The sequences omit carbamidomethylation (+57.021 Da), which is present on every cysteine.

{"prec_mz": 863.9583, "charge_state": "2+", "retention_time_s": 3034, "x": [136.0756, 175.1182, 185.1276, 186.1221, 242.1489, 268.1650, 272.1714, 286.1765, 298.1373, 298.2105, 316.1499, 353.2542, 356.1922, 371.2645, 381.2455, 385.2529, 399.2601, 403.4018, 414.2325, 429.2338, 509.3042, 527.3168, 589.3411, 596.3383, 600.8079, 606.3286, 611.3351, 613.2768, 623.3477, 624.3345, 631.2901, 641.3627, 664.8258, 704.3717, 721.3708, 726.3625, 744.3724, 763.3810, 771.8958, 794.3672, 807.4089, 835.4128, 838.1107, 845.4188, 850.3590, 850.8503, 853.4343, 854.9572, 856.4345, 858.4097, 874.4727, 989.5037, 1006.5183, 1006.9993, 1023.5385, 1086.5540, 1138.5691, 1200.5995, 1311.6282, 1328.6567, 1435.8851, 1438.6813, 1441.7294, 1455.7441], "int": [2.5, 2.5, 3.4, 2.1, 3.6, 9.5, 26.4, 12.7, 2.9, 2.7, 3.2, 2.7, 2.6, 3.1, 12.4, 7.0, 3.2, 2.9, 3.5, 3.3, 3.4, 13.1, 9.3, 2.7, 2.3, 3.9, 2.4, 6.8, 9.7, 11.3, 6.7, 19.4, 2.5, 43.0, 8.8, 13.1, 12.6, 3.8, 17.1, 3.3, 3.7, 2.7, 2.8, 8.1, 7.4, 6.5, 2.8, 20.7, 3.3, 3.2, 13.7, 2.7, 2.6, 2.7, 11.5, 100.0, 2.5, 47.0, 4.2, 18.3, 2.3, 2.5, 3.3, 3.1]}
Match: IATLQNPDGIN[+0.9840]GFLPR
P(correct): 50%
Competing matches: IATLQNPDGIN[+0.9840]GFIPR (prob. 50%)
Leucine and isoleucine cannot be told apart here.
Neutral mass: 1725.902 Da
Fragment assignments (first sequence): y1 175.12; y2 272.17; y3 385.25; y5 589.34; y6 704.37; y8 874.47; y9 989.50; y10 1086.55; y11 1200.60; y11++ 600.81; y12 1328.66; y12++ 664.83; y13 1441.73; y13++ 721.37; y14++ 771.90; y15++ 807.41; b2 185.13; b3 286.18; b4 399.26; b5 527.32; b6 641.36; b8 853.43; b10 1023.54; b11 1138.57; b14 1455.74; y8-NH3++ 429.23; y12-NH3 1311.63; y14-NH3++ 763.38; b3-H2O 268.17; b4-H2O 381.25; b5-H2O 509.30; b6-H2O 623.35; b6-NH3 624.33; b10-NH3 1006.52; a4 371.26; p-H2O++ 854.96; LQ internal 242.15; LQN internal 356.19; ATLQ internal 414.23

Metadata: The sample comes from Homo sapiens. The fragmentation method was HCD.